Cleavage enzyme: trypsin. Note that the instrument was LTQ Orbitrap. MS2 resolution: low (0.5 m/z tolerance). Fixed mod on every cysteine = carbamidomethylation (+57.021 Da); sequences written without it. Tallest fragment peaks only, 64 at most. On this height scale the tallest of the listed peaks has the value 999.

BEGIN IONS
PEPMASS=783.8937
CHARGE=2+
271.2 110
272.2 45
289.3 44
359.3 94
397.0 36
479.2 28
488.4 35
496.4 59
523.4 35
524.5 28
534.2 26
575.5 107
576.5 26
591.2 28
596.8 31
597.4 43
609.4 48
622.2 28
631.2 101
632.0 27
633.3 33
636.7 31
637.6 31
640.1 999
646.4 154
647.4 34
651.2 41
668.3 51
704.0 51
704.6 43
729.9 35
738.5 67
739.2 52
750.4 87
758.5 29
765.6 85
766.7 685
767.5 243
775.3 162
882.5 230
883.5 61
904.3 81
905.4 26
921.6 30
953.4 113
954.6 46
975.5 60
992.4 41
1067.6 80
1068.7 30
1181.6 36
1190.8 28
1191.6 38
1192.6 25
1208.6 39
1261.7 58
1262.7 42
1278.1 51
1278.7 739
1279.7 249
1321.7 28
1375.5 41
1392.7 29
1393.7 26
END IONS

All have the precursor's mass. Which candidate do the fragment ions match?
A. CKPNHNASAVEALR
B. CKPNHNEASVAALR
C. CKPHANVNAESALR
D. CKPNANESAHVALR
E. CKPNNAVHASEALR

CKPNNAVHASEALR (E).

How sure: 99%
Fragment annotation:
359.3,y3
488.4,y4
575.5,y5
646.4,y6
882.5,y8
953.4,y9
1067.6,y10
1181.6,y11
1278.7,y12
640.1,y12(2+)
704.0,y13(2+)
289.3,b2
921.6,b8
992.4,b9
1208.6,b11
1279.7,b12
1392.7,b13
271.2,b2-18
597.4,b5-17
668.3,b6-17
904.3,b8-17
975.5,b9-17
1191.6,b11-17
576.5,y5 isotope
647.4,y6 isotope
883.5,y8 isotope
905.4,b8-17 isotope
954.6,y9 isotope
1068.7,y10 isotope
1192.6,b11-17 isotope
1393.7,b13 isotope